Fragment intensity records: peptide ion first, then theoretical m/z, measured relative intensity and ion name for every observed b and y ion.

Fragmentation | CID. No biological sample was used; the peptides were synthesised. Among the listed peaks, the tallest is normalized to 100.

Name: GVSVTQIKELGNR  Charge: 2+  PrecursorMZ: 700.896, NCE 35
244.129 7 b3
289.162 4 y2
343.198 7 b4
346.183 22 y3
407.245 11 b8++
415.248 4 y7++
444.245 7 b5
459.267 59 y4
471.766 7 b9++
479.277 7 y8++
528.308 7 b10++
529.801 37 y9++
556.819 7 b11++
572.304 26 b6
579.336 26 y10++
588.310 89 y5
613.841 11 b12++
622.852 74 y11++
672.386 41 y12++
685.388 37 b7
716.405 100 y6
813.483 7 b8
829.489 67 y7
942.525 33 b9
957.548 44 y8
1055.609 15 b10
1058.595 63 y9
1157.664 7 y10
1226.674 11 b12
1244.696 7 y11

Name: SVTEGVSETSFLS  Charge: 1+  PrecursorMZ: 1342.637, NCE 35
573.288 3 b6
660.320 3 b7
683.325 2 y6
770.357 9 y7
789.362 26 b8
869.425 2 y8
890.410 21 b9
926.447 7 y9
977.442 10 b10
1055.489 5 y10
1124.511 34 b11
1156.537 22 y11
1237.595 100 b12
1255.605 2 y12

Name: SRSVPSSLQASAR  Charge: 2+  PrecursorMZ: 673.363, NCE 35
244.140 8 b2
246.156 2 y2
331.172 7 b3
333.188 2 y3
404.225 4 y4
407.725 2 b8++
430.241 13 b4
458.746 6 y9++
471.754 3 b9++
507.272 3 b10++
527.294 1 b5
532.284 5 y5
586.307 1 b12++
614.326 3 b6
629.847 6 y12++
645.368 4 y6
701.358 5 b7
732.400 7 y7
814.442 10 b8
819.432 7 y8
916.485 100 y9
942.500 13 b9
1013.537 9 b10
1015.553 17 y10
1100.569 5 b11
1102.585 36 y11
1171.607 13 b12